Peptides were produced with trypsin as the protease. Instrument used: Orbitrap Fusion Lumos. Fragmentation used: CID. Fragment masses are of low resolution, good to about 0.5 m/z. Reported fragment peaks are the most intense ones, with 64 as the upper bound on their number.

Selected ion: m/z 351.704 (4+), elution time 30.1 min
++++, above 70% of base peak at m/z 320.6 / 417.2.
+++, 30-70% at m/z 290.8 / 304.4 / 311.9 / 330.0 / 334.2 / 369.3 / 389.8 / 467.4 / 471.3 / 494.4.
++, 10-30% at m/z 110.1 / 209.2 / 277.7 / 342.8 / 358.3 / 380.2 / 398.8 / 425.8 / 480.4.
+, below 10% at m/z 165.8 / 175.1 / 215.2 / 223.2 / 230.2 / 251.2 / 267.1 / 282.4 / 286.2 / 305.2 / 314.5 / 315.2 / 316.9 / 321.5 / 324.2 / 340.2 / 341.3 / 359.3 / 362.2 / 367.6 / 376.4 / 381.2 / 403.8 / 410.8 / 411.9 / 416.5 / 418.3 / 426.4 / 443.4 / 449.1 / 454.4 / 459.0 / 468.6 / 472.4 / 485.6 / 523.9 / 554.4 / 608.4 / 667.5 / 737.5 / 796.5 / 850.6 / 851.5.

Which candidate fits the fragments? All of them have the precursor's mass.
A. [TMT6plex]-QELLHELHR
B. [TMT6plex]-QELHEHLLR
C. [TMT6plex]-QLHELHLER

Option C, [TMT6plex]-QLHELHLER. In terms of matched b and y ions, the counts are 10 for A, 10 for B and 25 for C.

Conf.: very strong, 99%
Peak assignments:
* 175.1 = y1
* 304.4 = y2
* 417.2 = y3
* 209.2 = y3++
* 554.4 = y4
* 277.7 = y4++
* 667.5 = y5
* 334.2 = y5++
* 796.5 = y6
* 398.8 = y6++
* 467.4 = y7++
* 311.9 = y7+++
* 523.9 = y8++
* 358.3 = b1
* 471.3 = b2
* 608.4 = b3
* 737.5 = b4
* 369.3 = b4++
* 850.6 = b5
* 425.8 = b5++
* 494.4 = b6++
* 330.0 = b6+++
* 286.2 = y2-H2O
* 454.4 = b2-NH3
* 110.1 = immonium H
* 359.3 = b1 M+1
* 418.3 = y3 M+1
* 472.4 = b2 M+1
* 851.5 = b5 M+1